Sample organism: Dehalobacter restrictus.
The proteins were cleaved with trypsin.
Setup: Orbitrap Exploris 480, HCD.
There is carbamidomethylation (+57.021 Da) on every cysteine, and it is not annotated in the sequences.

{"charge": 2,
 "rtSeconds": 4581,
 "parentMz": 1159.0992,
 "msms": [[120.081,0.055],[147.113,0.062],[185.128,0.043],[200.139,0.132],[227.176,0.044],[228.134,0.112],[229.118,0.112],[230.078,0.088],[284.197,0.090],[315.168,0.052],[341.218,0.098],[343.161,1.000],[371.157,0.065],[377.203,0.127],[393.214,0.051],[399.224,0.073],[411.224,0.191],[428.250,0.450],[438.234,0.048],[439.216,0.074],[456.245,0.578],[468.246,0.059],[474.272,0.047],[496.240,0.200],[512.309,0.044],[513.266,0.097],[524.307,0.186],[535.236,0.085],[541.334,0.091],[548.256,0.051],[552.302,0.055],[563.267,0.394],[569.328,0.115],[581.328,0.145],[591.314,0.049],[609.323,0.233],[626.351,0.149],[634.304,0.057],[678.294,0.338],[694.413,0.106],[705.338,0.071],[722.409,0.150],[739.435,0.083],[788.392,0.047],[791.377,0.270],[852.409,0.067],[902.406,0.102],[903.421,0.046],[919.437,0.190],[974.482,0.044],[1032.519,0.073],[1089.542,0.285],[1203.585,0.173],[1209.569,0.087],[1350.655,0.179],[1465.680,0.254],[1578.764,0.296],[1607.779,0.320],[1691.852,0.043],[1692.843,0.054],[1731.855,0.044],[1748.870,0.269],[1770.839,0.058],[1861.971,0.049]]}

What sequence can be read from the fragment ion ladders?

The precursor sits at m/z 1159.0992 with charge 2+, so the neutral mass is 2316.184 Da.

The y-ion series, read from the C-terminus, with a start of 19.018 (water plus a proton):
y1 147.113: +128.095 = K
y3 377.203: +230.090 = a gap consistent with E + T, or M + V
y? 563.267: +186.064 = a gap consistent with W, or A + D, or E + G
y? 678.294: +115.027 = D
y? 791.377: +113.083 = L/I
y? 919.437: +128.060 = Q
y? 1032.519: +113.082 = L/I
y? 1089.542: +57.023 = G
y? 1203.585: +114.043 = N
y? 1350.655: +147.070 = F
y? 1465.680: +115.025 = D
y? 1578.764: +113.084 = L/I
y? 1691.852: +113.088 = L/I
y? 1748.870: +57.018 = G
Intact peptide (MH+) less the final y ion: 568.32 = a stretch of undetermined residues

b ladder, read from the N-terminal end, beginning with a proton (1.007):
b2 229.118: +228.111 = a gap consistent with D + L/I, or E + V, or M + P
b3 343.161: +114.043 = N
b4 456.245: +113.084 = L/I
b5 569.328: +113.083 = L/I
b6 626.351: +57.023 = G
b7 739.435: +113.084 = L/I

Reading, N- to C-terminus: [gap 228.111]NLLGLLDFNGLQLD[gap 186.064][gap 230.090]K (unresolved stretches are given as masses). Each L may be isoleucine.

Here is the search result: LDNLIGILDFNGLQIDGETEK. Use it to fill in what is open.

- LD: calculated 228.111, observed 228.111
- GE: calculated 186.064, observed 186.064
- TE: calculated 230.090, observed 230.090
Calculated mass 2316.185 Da; observed 2316.184 Da.

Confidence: 99%
Peak assignments:
120.08,imm(F)
147.11,y1
200.14,internal NL-CO
227.18,internal LI
228.13,internal NL
229.12,b2
230.08,internal DN
284.20,internal LIG
315.17,a3
341.22,internal NLI
343.16,b3
377.20,y3
399.22,internal GILD
428.25,a4
438.23,b4-H2O
439.22,b4-NH3
456.25,b4
541.33,a5
552.30,b5-NH3
563.27,y5
569.33,b5
609.32,b6-NH3
626.35,b6
678.29,y6
722.41,b7-NH3
739.44,b7
791.38,y7
902.41,y8-NH3
919.44,y8
1032.52,y9
1089.54,y10
1203.59,y11
1350.66,y12
1465.68,y13
1578.76,y14
1691.85,y15
1692.84,y15 M+1
1731.86,y16-NH3
1748.87,y16